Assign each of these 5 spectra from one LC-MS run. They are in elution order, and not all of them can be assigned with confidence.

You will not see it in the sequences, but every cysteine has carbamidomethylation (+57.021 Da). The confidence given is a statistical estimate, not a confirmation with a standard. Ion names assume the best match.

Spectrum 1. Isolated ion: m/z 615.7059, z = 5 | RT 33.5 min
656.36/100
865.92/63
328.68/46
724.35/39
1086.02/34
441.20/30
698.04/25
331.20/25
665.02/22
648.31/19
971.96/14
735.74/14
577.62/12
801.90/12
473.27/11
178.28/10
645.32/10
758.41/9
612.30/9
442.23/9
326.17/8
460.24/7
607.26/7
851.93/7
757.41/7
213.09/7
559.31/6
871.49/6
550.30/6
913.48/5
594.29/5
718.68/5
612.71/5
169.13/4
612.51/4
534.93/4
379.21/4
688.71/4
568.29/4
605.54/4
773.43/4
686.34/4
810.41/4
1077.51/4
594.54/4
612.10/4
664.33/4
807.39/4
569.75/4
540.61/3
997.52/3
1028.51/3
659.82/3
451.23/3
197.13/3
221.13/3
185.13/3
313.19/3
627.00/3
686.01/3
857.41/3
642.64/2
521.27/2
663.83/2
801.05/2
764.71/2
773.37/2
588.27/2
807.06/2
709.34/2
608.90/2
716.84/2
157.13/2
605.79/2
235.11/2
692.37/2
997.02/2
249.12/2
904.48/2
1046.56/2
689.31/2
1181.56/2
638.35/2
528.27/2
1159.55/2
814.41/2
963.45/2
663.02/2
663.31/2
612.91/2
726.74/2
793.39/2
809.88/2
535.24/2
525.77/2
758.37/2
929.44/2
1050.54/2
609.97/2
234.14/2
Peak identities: 234.14 -> y2 +SK; 331.20 -> y3 +P; 460.24 -> y4 +E; 559.31 -> y5 +V; 656.36 -> y6 +P; 328.68 -> y6^2; 757.41 -> y7 +T; 379.21 -> y7^2; 904.48 -> y8 +F; 185.13 -> b2 +LA; 451.23 -> b4 +EH; 550.30 -> b5 +V; 814.41 -> b7 +TY; 913.48 -> b8 +V; 1050.54 -> b9 +H; 525.77 -> b9^2; 659.82 -> b11^2 +MH; 716.84 -> b12^2 +N; 801.90 -> b13^2 +K[+42.0106]; 534.93 -> b13^3; 865.92 -> b14^2 +Q; 577.62 -> b14^3; 609.97 -> b15^3 +P; 971.96 -> b16^2 +D; 648.31 -> b16^3; 1028.51 -> b17^2 +L; 686.01 -> b17^3; 1086.02 -> b18^2 +D; 724.35 -> b18^3; 1159.55 -> b19^2 +F; 773.37 -> b19^3; 807.06 -> b20^3 +T; 313.19 -> y3-18; 442.23 -> y4-18; 638.35 -> y6-18; 663.83 -> y12-18^2; 857.41 -> b14-17^2; 963.45 -> b16-17^2; 1077.51 -> b18-17^2; 157.13 -> a2; 612.10 -> prec-18^5; 612.30 -> prec-17^5; 169.13 -> int(PV-28); 197.13 -> int(PV); 213.09 -> int(PD); 221.13 -> int(FT-28); 249.12 -> int(FT); 326.17 -> int(PDL); 441.20 -> int(PDLD); 588.27 -> int(PDLDF); 689.31 -> int(PDLDFT); 612.51 -> prec-17^5 isotope; 612.71 -> prec-17^5 2nd isotope; 612.91 -> prec-17^5 3rd isotope; 664.33 -> y12-18^2 isotope; 686.34 -> b17^3 isotope; 807.39 -> b20^3 isotope
What it could be:
1) LAEHVTYVHMHNK[+42.0106]QPDLDFTPVEPSK (90%)
Formula: C138H208N36O42S | Explained intensity: 73%

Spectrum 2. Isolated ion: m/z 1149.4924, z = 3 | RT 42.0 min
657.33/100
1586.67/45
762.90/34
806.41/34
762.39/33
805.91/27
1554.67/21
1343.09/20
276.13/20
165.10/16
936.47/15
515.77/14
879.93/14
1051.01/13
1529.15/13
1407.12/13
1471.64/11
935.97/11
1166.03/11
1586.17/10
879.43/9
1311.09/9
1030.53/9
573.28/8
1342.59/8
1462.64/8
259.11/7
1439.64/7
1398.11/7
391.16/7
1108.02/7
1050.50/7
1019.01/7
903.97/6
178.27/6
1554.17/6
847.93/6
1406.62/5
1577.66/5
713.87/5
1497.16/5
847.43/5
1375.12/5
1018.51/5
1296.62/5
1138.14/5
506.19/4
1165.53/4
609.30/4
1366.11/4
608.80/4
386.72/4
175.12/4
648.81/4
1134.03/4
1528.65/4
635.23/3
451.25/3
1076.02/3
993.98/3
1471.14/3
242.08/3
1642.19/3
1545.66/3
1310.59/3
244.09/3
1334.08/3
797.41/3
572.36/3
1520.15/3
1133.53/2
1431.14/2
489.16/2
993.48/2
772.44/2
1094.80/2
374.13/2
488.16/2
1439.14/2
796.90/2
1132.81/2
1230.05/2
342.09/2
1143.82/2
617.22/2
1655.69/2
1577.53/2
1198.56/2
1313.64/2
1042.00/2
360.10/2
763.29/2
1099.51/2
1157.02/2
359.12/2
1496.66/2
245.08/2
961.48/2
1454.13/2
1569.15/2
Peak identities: 175.12 -> y1 +R; 572.36 -> y4 +LQR; 772.44 -> y6 +AE; 386.72 -> y6^2; 451.25 -> y7^2 +E; 1030.53 -> y8 +E; 515.77 -> y8^2; 573.28 -> y9^2 +D; 608.80 -> y10^2 +A; 1313.64 -> y11 +P; 657.33 -> y11^2; 713.87 -> y12^2 +L; 762.39 -> y13^2 +P; 805.91 -> y14^2 +S; 879.43 -> y15^2 +M[+15.9949]; 935.97 -> y16^2 +I; 993.48 -> y17^2 +D; 1050.50 -> y18^2 +N; 1108.02 -> y19^2 +D; 1165.53 -> y20^2 +D; 1230.05 -> y21^2 +E; 1342.59 -> y24^2 +N[-17.0265]AG; 1406.62 -> y25^2 +Q; 1471.14 -> y26^2 +E; 1528.65 -> y27^2 +D; 1586.17 -> y28^2 +D; 276.13 -> b2 +FQ; 391.16 -> b3 +D; 506.19 -> b4 +D; 635.23 -> b5 +E; 763.29 -> b6 +Q; 1296.62 -> y11-17; 648.81 -> y11-17^2; 796.90 -> y14-18^2; 847.43 -> y15-64^2; 903.97 -> y16-64^2; 961.48 -> y17-64^2; 1018.51 -> y18-64^2; 1042.00 -> y18-17^2; 1076.02 -> y19-64^2; 1099.51 -> y19-17^2; 1133.53 -> y20-64^2; 1157.02 -> y20-17^2; 1310.59 -> y24-64^2; 1334.08 -> y24-17^2; 1398.11 -> y25-17^2; 1439.14 -> y26-64^2; 1462.64 -> y26-17^2; 1496.66 -> y27-64^2; 1520.15 -> y27-17^2; 1554.17 -> y28-64^2; 1577.66 -> y28-17^2; 259.11 -> b2-17; 374.13 -> b3-17; 489.16 -> b4-17; 617.22 -> b5-18; 1143.82 -> prec-17^3; 244.09 -> int(QD); 245.08 -> int(DE); 342.09 -> int(DDE-18); 359.12 -> int(QDD); 360.10 -> int(DDE); 488.16 -> int(QDDE); 609.30 -> y10^2 isotope; 762.90 -> y13^2 isotope; 797.41 -> y14-18^2 isotope; 806.41 -> y14^2 isotope; 847.93 -> y15-64^2 isotope; 879.93 -> y15^2 isotope; 936.47 -> y16^2 isotope; 993.98 -> y17^2 isotope; 1019.01 -> y18-64^2 isotope; 1051.01 -> y18^2 isotope; 1134.03 -> y20-64^2 isotope; 1166.03 -> y20^2 isotope; 1311.09 -> y24-64^2 isotope; 1343.09 -> y24^2 isotope; 1407.12 -> y25^2 isotope; 1439.64 -> y26-64^2 isotope; 1497.16 -> y27-64^2 isotope
What it could be:
1) FQDDEQN[-17.0265]AGEDDNDIM[+15.9949]SPLPADEEAELQRR (70%)

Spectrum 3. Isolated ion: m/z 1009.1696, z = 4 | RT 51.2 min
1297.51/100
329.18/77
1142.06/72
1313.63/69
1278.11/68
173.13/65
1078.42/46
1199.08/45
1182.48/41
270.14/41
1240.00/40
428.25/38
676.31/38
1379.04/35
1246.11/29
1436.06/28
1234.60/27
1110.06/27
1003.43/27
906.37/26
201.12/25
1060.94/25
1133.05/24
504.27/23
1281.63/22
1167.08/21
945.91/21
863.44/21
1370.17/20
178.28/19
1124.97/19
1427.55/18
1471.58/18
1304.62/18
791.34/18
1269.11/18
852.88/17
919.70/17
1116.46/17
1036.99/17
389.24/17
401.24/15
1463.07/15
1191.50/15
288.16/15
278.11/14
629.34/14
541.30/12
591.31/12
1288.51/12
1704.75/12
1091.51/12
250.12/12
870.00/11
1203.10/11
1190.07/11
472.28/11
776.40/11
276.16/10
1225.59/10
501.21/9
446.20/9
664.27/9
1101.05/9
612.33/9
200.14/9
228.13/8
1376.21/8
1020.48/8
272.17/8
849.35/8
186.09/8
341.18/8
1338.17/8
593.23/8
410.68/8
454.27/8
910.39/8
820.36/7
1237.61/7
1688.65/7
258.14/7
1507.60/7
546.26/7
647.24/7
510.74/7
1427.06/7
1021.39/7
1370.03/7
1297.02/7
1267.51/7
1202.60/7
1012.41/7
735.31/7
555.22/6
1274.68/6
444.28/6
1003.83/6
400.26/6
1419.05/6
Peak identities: 276.16 -> y2 +EK; 389.24 -> y3 +L; 504.27 -> y4 +D; 676.31 -> y6 +GD; 791.34 -> y7 +D; 906.37 -> y8 +D; 1021.39 -> y9 +D; 1078.42 -> y10 +G; 1191.50 -> y11 +L; 1704.75 -> y15; 852.88 -> y15^2; 910.39 -> y16^2 +D; 945.91 -> y17^2 +A; 1003.43 -> y18^2 +D; 1060.94 -> y19^2 +D; 1124.97 -> y20^2 +Q; 1182.48 -> y21^2 +D; 1240.00 -> y22^2 +D; 1297.51 -> y23^2 +N[+0.9840]; 1379.04 -> y24^2 +Y; 919.70 -> y24^3; 1436.06 -> y25^2 +N; 1471.58 -> y26^2 +A; 201.12 -> b2 +SI; 329.18 -> b3 +Q; 428.25 -> b4 +V; 591.31 -> b5 +Y; 1020.48 -> b9; 1091.51 -> b10 +A; 258.14 -> y2-18; 1116.46 -> y20-17^2; 1288.51 -> y23-18^2; 1370.03 -> y24-18^2; 1427.06 -> y25-18^2; 1427.55 -> y25-17^2; 1463.07 -> y26-17^2; 173.13 -> a2; 400.26 -> a4; 186.09 -> int(NA); 200.14 -> int(QV-28); 228.13 -> int(QV); 250.12 -> int(YN-28); 278.11 -> int(YN)
What it could be:
1) SIQVYNSNNAANYN[+0.9840]DDQDDADERDLLGDDDGDDLEK as its M+1 isotope (85%)
2) SIQVYNSNNAAN[+0.9840]YNDDQDDADERDLLGDDDGDDLEK as its M+1 isotope (5%)
Formula: C162H242N46O75 | Explained intensity: 52%

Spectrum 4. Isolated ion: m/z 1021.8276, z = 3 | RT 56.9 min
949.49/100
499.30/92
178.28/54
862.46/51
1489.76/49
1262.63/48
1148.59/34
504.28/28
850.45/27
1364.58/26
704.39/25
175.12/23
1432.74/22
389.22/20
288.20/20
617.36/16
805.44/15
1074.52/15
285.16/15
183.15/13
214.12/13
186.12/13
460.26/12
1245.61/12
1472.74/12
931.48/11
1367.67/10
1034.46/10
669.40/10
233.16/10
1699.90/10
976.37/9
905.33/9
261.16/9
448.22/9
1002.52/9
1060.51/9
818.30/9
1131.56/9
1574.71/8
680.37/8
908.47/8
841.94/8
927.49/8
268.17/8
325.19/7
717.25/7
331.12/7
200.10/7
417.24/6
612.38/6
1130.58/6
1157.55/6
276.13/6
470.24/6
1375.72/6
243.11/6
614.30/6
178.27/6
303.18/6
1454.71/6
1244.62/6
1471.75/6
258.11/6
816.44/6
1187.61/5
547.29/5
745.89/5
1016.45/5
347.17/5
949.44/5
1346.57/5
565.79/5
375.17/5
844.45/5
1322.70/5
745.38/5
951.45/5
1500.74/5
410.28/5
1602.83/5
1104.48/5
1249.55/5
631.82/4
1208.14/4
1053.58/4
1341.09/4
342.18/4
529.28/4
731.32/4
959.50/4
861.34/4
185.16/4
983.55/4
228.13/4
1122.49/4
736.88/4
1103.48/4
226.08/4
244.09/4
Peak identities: 175.12 -> y1 +R; 288.20 -> y2 +I; 417.24 -> y3 +E; 504.28 -> y4 +S; 617.36 -> y5 +L; 704.39 -> y6 +S; 805.44 -> y7 +T; 862.46 -> y8 +G; 949.49 -> y9 +S; 1148.59 -> y11 +QA; 1262.63 -> y12 +N; 631.82 -> y12^2; 1375.72 -> y13 +L; 1432.74 -> y14 +G; 1489.76 -> y15 +G; 745.38 -> y15^2; 1602.83 -> y16 +I; 1699.90 -> y17 +P; 850.45 -> y17^2; 261.16 -> b2 +LF; 389.22 -> b3 +Q; 460.26 -> b4 +A; 547.29 -> b5 +S; 1034.46 -> b10; 1249.55 -> b12 +SQ; 1364.58 -> b13 +D; 1574.71 -> b15 +PI; 844.45 -> y8-18; 931.48 -> y9-18; 1002.52 -> y10-18; 1130.58 -> y11-18; 1131.56 -> y11-17; 565.79 -> y11-18^2; 1244.62 -> y12-18; 1245.61 -> y12-17; 1471.75 -> y15-18; 1472.74 -> y15-17; 841.94 -> y17-17^2; 529.28 -> b5-18; 1016.45 -> b10-18; 1103.48 -> b11-18; 1346.57 -> b13-18; 233.16 -> a2; 200.10 -> int(QA); 228.13 -> int(LN); 243.11 -> int(NQ); 244.09 -> int(QD); 258.11 -> int(DAA); 268.17 -> int(PIG); 276.13 -> int(FQ); 285.16 -> int(GLN); 325.19 -> int(PIGG); 331.12 -> int(SQD); 342.18 -> int(GGLN); 347.17 -> int(FQA); 745.89 -> y15^2 isotope; 1104.48 -> b11-18 isotope
What it could be:
1) LFQAST[-18.0106]M[+15.9949]DAASQDPIGGLNQASGTSLSEIR (45%)
2) LFQASTM[+15.9949]D[-18.0106]AASQDPIGGLNQASGTSLSEIR (35%)

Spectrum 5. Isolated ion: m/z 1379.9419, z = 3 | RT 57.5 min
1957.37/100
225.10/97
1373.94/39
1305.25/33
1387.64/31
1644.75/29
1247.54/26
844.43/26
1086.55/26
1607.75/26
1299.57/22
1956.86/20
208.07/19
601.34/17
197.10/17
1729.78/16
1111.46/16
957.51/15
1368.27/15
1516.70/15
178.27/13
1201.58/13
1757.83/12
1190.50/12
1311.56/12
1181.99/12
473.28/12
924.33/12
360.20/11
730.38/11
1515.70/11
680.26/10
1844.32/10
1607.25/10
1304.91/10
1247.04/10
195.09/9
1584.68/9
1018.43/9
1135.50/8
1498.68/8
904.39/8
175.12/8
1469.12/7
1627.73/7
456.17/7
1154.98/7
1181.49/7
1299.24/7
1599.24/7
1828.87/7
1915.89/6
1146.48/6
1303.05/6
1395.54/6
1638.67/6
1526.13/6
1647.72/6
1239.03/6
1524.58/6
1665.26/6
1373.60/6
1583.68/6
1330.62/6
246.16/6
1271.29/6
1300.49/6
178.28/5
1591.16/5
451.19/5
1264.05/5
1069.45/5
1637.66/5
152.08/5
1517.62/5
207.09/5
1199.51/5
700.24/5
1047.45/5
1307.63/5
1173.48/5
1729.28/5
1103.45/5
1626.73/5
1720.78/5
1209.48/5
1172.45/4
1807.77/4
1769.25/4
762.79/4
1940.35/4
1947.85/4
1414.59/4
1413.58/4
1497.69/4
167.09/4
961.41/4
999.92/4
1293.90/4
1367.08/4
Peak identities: 175.12 -> y1 +R; 246.16 -> y2 +A; 360.20 -> y3 +N; 473.28 -> y4 +L; 601.34 -> y5 +Q; 730.38 -> y6 +E; 844.43 -> y7 +N; 957.51 -> y8 +I; 1086.55 -> y9 +E; 1201.58 -> y10 +D; 1330.62 -> y11 +E; 1387.64 -> y12 +G; 1515.70 -> y13 +Q; 1644.75 -> y14 +E; 1757.83 -> y15 +I; 1828.87 -> y16 +A; 1915.89 -> y17 +S; 1607.25 -> y28^2; 1729.28 -> y30^2 +ED; 1956.86 -> y34^2; 1304.91 -> y34^3; 225.10 -> b2 +SH; 451.19 -> b4 +PE; 680.26 -> b6 +ND; 924.33 -> b8 +ED; 1209.48 -> b10 +RE; 1395.54 -> b12 +GE; 1524.58 -> b13 +E; 762.79 -> b13^2; 1637.66 -> b14 +L; 1807.77 -> b15 +K[+42.0106]; 904.39 -> b15^2; 961.41 -> b16^2 +N; 1018.43 -> b17^2 +N; 1111.46 -> b19^2 +GE; 1154.98 -> b20^2 +S; 1190.50 -> b21^2 +A; 1247.04 -> b22^2 +I; 1311.56 -> b23^2 +E; 1526.13 -> b27^2; 1497.69 -> y13-18; 1498.68 -> y13-17; 1626.73 -> y14-18; 1627.73 -> y14-17; 1720.78 -> y30-17^2; 1947.85 -> y34-18^2; 207.09 -> b2-18; 1146.48 -> b20-17^2; 1181.49 -> b21-18^2; 1181.99 -> b21-17^2; 1303.05 -> b23-17^2; 1367.08 -> b24-17^2; 1517.62 -> b27-17^2; 197.10 -> a2; 1373.60 -> prec-18^3; 1373.94 -> prec-17^3; 456.17 -> int(PEND); 700.24 -> int(PENDED); 1247.54 -> b22^2 isotope; 1305.25 -> y34^3 isotope; 1516.70 -> y13 isotope; 1607.75 -> y28^2 isotope; 1638.67 -> b14 isotope; 1729.78 -> y30^2 isotope; 1957.37 -> y34^2 isotope
What it could be:
1) SHPENDEDREGEELK[+42.0106]NNGESAIEQGEDEINEQLNAR as its M+1 isotope (99%)
Formula: C165H258N52O73 | Explained intensity: 79%

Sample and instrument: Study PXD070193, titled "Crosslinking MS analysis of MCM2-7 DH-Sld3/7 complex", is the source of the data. organism=Saccharomyces cerevisiae. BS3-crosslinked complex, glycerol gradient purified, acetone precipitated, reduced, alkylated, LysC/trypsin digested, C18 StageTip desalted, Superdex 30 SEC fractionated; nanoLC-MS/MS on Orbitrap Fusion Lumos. Experimental condition: run type: fraction series; material: purified MCM2-7 double hexamer-Sld3/Sld7 protein complex; treatment: BS3 crosslinking; dose: 5 mM BS3; extract: tryptic peptides, size exclusion enriched crosslinked peptides; fraction: SEC fraction 7. The sample was digested using trypsin. The mass spectrometer was Orbitrap Fusion Lumos.